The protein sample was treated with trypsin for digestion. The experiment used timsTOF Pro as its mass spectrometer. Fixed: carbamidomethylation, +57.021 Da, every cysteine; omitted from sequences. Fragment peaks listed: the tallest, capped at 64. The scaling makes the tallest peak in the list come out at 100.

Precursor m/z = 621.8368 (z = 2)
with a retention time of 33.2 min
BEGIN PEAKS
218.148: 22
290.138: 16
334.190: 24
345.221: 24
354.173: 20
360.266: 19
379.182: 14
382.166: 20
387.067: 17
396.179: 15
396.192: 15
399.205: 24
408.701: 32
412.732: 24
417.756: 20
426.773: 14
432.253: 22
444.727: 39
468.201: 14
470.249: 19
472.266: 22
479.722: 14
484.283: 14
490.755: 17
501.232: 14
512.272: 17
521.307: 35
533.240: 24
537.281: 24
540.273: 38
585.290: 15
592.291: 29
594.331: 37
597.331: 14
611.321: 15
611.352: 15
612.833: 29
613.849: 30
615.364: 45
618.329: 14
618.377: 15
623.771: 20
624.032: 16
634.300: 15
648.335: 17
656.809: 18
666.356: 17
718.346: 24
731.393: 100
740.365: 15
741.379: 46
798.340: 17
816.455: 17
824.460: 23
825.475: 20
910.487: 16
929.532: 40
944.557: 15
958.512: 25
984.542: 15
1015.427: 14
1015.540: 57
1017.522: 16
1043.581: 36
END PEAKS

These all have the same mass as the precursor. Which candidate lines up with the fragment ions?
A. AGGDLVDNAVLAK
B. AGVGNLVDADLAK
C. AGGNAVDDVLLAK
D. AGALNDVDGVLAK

AGVGNLVDADLAK (B).

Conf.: 0.99
Annotation: y(2) 218.148; y(7) 731.393; y(9) 958.512; y(10) 1015.540; b(5) 399.205; b(7) 611.352; b(5)-NH3 382.166; b(7)-NH3 594.331; precursor-H2O 2+ 612.833